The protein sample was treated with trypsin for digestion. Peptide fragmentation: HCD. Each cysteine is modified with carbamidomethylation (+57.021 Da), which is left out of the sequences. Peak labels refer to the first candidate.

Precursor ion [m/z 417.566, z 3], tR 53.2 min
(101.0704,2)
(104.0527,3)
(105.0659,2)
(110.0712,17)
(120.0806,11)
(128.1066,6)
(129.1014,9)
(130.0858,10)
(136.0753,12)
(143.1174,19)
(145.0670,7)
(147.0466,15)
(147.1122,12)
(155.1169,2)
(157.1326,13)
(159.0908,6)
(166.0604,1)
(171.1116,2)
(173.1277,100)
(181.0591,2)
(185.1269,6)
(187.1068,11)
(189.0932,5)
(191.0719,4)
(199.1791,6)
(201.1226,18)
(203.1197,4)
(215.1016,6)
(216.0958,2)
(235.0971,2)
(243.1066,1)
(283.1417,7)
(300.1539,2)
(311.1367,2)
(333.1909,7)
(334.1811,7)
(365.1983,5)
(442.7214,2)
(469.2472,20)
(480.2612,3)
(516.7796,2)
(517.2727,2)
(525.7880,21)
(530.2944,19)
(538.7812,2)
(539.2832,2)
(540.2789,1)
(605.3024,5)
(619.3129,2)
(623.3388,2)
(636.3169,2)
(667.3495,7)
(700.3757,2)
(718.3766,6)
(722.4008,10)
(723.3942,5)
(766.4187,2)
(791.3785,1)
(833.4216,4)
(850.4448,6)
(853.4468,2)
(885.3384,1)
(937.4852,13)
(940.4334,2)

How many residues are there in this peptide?
The peptide has 10 residues.

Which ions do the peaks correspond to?
147.11 = y1 +K, 333.19 = y2 +W, 480.26 = y3 +F, 722.40 = y5 +NK, 937.49 = y7 +SQ, 469.25 = y7++, 525.79 = y8++ +L, 201.12 = b2 +SL, 129.10 = y1-H2O, 130.09 = y1-NH3, 833.42 = y6-NH3, 516.78 = y8-H2O++, 517.27 = y8-NH3++, 173.13 = a2, 216.10 = SQ internal, 243.11 = QN internal, 101.07 = imm Q, 120.08 = imm F, 159.09 = imm W

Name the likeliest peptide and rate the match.
1) SLLSQNKFWK: high, 99%

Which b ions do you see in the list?
b2.